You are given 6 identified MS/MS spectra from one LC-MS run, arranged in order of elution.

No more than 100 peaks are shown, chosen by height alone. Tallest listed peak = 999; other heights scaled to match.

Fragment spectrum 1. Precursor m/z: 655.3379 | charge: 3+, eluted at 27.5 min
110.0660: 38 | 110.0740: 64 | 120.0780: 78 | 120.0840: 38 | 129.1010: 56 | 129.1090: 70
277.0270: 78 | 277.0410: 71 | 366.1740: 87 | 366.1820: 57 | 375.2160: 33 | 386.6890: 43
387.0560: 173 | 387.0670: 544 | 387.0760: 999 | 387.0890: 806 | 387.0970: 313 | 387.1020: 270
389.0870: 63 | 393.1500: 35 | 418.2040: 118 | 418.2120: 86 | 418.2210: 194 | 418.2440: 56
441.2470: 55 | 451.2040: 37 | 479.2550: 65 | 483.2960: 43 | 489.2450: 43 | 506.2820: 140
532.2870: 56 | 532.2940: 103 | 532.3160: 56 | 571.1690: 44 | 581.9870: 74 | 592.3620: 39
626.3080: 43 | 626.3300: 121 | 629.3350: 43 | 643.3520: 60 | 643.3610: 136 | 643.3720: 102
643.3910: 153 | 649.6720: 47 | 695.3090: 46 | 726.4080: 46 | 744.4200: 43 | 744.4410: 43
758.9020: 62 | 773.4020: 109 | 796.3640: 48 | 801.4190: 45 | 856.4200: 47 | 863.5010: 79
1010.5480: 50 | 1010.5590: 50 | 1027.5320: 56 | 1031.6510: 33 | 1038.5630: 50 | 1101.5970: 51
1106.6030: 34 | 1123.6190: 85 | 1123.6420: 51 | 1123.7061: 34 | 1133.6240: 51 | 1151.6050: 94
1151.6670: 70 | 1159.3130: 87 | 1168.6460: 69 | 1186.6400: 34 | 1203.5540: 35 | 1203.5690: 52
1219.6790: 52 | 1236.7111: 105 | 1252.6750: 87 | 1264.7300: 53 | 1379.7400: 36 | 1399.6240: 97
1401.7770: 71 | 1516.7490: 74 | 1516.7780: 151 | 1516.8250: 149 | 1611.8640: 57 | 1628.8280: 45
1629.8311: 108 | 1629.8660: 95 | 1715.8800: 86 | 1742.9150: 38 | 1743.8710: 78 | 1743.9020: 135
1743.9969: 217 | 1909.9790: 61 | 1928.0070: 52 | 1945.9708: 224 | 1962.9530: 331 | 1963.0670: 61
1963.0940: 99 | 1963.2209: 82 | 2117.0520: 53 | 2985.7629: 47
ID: RFNPKTFFILHDINSD, probability 90%
Marked peaks:
imm(H)	110.0740
imm(F)	120.0780
b3	418.2210
b5-NH3	626.3300
b5	643.3720
p-NH3+++	649.6720
b6-H2O	726.4080
b6	744.4200
b12++	758.9020
y7-NH3	796.3640
a8	1010.5590
b8	1038.5630
b9-H2O	1133.6240
y10-NH3	1203.5690
b10	1264.7300
b11	1401.7770
b12	1516.8250
b13-H2O	1611.8640
b13	1629.8660
b14	1743.9020

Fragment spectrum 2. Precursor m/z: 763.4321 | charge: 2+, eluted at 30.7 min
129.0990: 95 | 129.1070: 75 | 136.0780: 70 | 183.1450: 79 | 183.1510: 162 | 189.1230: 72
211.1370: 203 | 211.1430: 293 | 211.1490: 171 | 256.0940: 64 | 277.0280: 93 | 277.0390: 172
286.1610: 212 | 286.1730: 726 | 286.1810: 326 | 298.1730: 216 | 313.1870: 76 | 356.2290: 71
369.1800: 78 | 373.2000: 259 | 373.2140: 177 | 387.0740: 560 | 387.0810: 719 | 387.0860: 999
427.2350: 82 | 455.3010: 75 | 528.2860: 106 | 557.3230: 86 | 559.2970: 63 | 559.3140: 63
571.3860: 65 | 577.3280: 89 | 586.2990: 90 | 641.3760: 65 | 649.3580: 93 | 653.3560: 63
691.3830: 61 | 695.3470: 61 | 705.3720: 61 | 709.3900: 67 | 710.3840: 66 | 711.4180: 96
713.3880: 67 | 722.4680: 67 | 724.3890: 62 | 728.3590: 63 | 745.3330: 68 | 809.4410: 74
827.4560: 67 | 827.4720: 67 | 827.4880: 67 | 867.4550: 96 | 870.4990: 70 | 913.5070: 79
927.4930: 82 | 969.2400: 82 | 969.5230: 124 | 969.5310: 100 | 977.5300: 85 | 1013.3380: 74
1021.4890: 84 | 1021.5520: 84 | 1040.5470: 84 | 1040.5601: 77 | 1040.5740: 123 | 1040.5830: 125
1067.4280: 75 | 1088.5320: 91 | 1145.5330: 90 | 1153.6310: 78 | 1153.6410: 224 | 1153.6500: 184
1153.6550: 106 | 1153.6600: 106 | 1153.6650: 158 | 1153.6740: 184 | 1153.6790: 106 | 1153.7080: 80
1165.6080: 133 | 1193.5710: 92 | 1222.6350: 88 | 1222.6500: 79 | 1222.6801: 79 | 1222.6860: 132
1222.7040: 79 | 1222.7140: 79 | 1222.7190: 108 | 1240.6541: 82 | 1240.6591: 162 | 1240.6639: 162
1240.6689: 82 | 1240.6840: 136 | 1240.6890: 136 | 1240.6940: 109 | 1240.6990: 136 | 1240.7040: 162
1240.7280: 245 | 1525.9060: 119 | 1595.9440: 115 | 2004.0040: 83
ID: LKNVGESVAAALSPLG, probability 99%
Marked peaks:
y2	189.1230
y3	286.1730
b3	356.2290
y4	373.2140
b4	455.3010
y6	557.3230
b12++	577.3280
b7-H2O	710.3840
b8-H2O	809.4410
b8	827.4560
b10	969.5310
b11	1040.5740
b12	1153.6600
b13-H2O	1222.6801
b13	1240.6890

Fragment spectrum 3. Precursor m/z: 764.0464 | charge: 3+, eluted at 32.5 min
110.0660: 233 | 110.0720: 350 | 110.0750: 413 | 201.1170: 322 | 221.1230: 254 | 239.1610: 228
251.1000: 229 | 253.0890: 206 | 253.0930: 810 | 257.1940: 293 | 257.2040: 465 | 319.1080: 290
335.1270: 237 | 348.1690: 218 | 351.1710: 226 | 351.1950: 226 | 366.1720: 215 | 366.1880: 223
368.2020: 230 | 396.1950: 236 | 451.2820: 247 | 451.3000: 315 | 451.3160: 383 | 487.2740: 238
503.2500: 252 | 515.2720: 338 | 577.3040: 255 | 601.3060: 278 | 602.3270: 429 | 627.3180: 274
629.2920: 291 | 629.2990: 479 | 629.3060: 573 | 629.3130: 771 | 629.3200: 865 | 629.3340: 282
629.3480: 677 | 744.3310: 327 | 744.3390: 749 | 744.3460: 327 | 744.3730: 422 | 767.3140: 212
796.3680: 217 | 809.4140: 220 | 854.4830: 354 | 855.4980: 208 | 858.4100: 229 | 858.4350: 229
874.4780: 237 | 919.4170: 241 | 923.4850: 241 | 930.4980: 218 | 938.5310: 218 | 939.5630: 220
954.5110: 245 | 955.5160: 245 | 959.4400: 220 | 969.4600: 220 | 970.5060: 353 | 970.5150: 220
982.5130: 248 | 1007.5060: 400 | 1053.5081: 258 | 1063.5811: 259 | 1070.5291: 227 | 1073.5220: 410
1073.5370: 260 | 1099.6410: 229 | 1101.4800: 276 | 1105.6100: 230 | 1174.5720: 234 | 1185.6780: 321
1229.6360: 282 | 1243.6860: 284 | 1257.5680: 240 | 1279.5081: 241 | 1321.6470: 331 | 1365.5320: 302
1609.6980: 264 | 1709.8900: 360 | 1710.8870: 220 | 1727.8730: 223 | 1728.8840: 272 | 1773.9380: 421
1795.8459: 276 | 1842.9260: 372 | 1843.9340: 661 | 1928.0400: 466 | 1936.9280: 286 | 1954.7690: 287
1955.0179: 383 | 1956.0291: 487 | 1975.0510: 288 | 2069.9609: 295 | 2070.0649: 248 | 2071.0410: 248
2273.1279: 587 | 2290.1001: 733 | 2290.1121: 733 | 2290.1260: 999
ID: DPNRFNPKTFFILHDINSD, probability 90%
Marked peaks:
imm(H)	110.0720
b6	744.3390
y16++	982.5130
b9-NH3	1053.5081
b9	1070.5291
y9	1073.5220
y11	1321.6470
b14-H2O	1709.8900
b14-H2O 13C	1710.8870
b14	1727.8730
b14 13C	1728.8840
b15	1842.9260
b15 13C	1843.9340
b17	2070.0649
p	2290.1121

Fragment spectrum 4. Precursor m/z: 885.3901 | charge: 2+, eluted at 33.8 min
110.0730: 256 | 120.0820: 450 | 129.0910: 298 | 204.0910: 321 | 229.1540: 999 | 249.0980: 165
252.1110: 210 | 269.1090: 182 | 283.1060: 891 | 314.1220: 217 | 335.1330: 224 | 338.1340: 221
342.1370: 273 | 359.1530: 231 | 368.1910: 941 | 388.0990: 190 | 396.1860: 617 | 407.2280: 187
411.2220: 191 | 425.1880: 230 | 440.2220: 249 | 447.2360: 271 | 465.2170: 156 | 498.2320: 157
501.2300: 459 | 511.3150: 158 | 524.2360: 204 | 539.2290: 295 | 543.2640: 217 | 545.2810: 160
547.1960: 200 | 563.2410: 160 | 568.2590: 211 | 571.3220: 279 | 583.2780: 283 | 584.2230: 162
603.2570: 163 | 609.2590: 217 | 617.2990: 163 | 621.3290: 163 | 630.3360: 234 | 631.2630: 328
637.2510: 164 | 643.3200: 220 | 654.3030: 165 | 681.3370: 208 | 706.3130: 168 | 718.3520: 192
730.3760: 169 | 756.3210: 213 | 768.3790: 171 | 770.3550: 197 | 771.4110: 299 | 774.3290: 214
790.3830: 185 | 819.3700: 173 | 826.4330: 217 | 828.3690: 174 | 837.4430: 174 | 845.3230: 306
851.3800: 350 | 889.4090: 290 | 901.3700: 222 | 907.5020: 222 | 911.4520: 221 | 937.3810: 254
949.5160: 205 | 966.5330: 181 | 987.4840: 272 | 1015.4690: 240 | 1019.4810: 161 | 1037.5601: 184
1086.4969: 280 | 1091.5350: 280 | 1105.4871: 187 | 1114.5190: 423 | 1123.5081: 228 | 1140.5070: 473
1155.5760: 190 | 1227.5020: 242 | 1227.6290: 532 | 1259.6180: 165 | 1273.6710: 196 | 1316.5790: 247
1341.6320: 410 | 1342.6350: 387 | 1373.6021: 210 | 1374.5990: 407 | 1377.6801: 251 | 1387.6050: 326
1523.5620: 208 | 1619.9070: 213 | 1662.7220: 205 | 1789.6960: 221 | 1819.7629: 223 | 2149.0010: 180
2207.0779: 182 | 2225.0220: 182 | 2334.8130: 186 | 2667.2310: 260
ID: (-17.03)-QGNIFSCSVMHEALHN, probability 90%
Marked peaks:
imm(H)	110.0730
imm(F)	120.0820
y2-H2O	252.1110
b3	283.1060
b4	396.1860
b5	543.2640
y5	583.2780
b15++	819.3700
y7	851.3800
b9-H2O	901.3700
y9-H2O	1019.4810
y10	1140.5070
y11	1227.5020
y12	1374.5990
b13	1387.6050

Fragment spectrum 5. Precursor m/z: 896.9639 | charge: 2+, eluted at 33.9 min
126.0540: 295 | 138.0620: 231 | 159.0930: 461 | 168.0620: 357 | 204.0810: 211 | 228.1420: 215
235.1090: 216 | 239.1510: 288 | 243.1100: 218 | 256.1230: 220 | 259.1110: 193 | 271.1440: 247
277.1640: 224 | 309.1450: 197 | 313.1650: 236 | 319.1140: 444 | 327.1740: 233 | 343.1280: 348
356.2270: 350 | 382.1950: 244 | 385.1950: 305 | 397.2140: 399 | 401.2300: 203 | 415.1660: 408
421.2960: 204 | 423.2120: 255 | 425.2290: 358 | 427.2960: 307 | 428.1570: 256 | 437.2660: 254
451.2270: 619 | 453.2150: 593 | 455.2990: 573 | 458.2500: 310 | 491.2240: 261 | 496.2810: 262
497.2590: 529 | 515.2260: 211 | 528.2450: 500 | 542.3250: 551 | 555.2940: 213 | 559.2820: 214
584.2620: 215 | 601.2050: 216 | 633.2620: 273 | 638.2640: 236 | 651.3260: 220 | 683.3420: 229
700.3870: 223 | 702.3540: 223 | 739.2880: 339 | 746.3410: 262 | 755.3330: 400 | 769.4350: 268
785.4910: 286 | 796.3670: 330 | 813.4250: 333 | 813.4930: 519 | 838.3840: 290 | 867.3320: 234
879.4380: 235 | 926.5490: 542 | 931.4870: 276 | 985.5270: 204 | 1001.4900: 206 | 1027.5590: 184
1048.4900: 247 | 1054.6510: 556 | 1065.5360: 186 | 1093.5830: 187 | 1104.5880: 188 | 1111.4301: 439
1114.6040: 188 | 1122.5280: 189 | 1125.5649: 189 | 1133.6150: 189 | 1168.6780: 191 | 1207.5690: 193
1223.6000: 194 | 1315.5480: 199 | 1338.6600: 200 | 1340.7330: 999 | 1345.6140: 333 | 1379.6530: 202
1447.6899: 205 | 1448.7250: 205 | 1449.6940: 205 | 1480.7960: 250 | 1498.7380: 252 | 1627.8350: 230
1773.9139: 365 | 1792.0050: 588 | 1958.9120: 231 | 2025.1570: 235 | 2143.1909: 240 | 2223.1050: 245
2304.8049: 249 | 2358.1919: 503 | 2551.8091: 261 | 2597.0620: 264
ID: KAGVVSTGLIQNGDWTF, probability 99%
Marked peaks:
imm(W)	159.0930
b3-H2O	239.1510
b4	356.2270
y3	453.2150
b5	455.2990
b6	542.3250
b8	700.3870
a9	785.4910
b9	813.4930
b10	926.5490
b12	1168.6780
b14	1340.7330
b16	1627.8350

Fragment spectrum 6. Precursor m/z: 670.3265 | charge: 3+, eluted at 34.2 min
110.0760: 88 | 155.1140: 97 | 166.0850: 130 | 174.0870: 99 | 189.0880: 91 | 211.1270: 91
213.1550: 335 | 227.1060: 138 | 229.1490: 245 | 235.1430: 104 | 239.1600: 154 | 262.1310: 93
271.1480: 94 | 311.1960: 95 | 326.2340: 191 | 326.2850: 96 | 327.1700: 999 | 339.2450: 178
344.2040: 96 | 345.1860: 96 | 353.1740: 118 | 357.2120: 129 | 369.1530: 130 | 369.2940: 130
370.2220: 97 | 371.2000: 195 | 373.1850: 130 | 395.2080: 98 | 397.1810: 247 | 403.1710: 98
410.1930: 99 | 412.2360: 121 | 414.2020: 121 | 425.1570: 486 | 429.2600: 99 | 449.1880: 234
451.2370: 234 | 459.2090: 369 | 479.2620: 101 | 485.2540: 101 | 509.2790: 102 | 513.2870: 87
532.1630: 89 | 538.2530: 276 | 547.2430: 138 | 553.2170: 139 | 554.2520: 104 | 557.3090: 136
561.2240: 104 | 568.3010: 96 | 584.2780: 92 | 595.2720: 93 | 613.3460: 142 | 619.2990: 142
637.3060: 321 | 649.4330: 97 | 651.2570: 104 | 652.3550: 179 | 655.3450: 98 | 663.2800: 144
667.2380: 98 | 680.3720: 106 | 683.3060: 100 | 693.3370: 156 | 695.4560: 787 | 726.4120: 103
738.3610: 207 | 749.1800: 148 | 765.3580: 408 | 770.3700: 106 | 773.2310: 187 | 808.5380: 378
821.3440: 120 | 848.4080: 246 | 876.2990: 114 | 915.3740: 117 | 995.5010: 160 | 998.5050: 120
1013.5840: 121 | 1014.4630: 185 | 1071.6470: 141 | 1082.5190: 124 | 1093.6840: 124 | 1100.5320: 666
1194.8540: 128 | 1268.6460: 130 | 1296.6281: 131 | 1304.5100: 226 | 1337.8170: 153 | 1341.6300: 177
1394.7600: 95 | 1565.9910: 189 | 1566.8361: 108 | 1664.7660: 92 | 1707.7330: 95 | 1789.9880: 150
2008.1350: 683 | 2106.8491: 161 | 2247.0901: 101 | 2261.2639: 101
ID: (+42.01)-MNHIVQTFSPVNSGQPPN, probability 90%
Marked peaks:
y3	327.1700
b3	425.1570
b4	538.2530
b5-H2O	619.2990
b5	637.3060
b6	765.3580
b7-H2O	848.4080
b9-H2O	1082.5190
b9	1100.5320
b11	1296.6281
b15-H2O	1664.7660

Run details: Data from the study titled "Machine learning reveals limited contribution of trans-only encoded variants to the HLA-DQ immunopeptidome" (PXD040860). The specimen is from Homo sapiens. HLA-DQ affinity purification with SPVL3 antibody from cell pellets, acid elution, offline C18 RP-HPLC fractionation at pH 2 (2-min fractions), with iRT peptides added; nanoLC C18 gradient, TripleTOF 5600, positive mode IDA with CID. Recorded for this sample: run type: fraction series; strain: IHW09052; material: HLA-homozygous B lymphoblastoid cells; medium: RPMI with 15% fetal bovine serum and sodium pyruvate; extract: HLA-DQ-bound peptides (SPVL3 antibody affinity eluate); fraction: RP-HPLC fraction 24. These peptides were analyzed without prior protease digestion. Instrument: TripleTOF 5600.